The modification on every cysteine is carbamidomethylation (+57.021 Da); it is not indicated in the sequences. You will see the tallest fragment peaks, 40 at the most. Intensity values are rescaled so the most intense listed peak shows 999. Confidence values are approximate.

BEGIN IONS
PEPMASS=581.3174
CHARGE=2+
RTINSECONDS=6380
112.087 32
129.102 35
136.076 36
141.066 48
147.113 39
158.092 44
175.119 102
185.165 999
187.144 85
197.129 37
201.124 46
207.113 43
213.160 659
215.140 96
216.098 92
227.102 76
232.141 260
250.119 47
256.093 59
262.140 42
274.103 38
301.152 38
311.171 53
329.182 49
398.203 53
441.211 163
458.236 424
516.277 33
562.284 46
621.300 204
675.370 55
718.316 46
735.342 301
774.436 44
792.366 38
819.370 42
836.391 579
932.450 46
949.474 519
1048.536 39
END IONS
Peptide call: LVITNYPEGR
Match confidence: almost certain
Calculated monoisotopic mass: 1160.6190 Da
Precursor mass error: +1.1 ppm
Matched intensity: 88%
Taxon: Bordetella bronchiseptica
Precursor neutral mass: 1160.620 Da
Peaks accounted for: 112.087 R-NH3 immonium | 136.076 Y immonium | 158.092 y1-NH3 | 175.119 y1 | 185.165 a2 | 187.144 int IT-CO | 197.129 int IT-H2O | 213.160 b2 | 215.140 int IT | 216.098 int TN | 227.102 int PE | 232.141 y2 | 311.171 int ITN-H2O | 329.182 int ITN | 441.211 y4-NH3 | 458.236 y4 | 621.300 y5 | 718.316 y6-NH3 | 735.342 y6 | 819.370 y7-NH3 | 836.391 y7 | 932.450 y8-NH3 | 949.474 y8 | 1048.536 y9
Likely interfering peptide: GTDIVLGGSVDK (2+, m/z 580.81): 147.113 y1 | 262.140 y2 | 274.103 b3 | 562.284 y6 | 675.370 y7 | 774.436 y8

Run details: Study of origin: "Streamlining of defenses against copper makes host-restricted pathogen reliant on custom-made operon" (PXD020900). The sample was sourced from Bordetella bronchiseptica. Recorded for this sample: material: cells; medium: Stainer-Scholte medium. Digested with trypsin. Spectrometer: Q Exactive.